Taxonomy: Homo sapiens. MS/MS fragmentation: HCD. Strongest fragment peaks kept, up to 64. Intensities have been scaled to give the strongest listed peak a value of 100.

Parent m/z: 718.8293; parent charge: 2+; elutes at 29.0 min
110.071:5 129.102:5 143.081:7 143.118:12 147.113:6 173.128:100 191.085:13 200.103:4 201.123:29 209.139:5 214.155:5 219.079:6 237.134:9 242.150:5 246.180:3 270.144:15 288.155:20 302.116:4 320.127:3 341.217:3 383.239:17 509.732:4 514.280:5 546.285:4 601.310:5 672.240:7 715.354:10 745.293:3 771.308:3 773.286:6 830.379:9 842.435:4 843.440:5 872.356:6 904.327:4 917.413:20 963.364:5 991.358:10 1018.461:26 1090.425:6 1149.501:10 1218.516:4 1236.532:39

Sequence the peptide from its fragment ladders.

The precursor, m/z 718.8293 with charge state 2+, has neutral mass 1435.644 Da.

The y ladder begins at 19.018 (water plus a proton) and is read from the C-terminus:
y1 147.113: +128.095 = K
y2 246.180: +99.067 = V
y3 383.239: +137.059 = H
y4 514.280: +131.041 = M
y5 601.310: +87.030 = S
y6 715.354: +114.044 = N
y7 830.379: +115.025 = D
y8 917.413: +87.034 = S
y9 1018.461: +101.048 = T
y10 1149.501: +131.040 = M
y11 1236.532: +87.031 = S
What is left from the last y ion to MH+: 200.12 = a gap that fits L/I + S, or T + V (order open)

Take a proton (1.007) as the start and read the b series from the N-terminus:
b2 201.123: +200.116 = a gap that fits L/I + S, or T + V (order open)
b3 288.155: +87.032 = S

Together the steps give [200.116 Da]SMTSDNSMHVK, with each open stretch written as its mass.

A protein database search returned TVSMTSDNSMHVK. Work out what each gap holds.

Gap 200.116 -> TV (200.116)
The whole peptide comes to 1435.644 Da, against 1435.644 measured.

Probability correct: 99%
Fragment ions: {"imm(H)": 110.071, "y1-H2O": 129.102, "y1": 147.113, "a2": 173.128, "int SM-CO": 191.085, "b2": 201.123, "int HV-CO": 209.139, "int SM": 219.079, "int HV": 237.134, "y2": 246.180, "b3-H2O": 270.144, "b3": 288.155, "int SMT-H2O": 302.116, "int SMT": 320.127, "y3": 383.239, "y9++": 509.732, "y4": 514.280, "y5": 601.310, "y6": 715.354, "y7": 830.379, "y8": 917.413, "y9": 1018.461, "y10": 1149.501, "y11-H2O": 1218.516, "y11": 1236.532}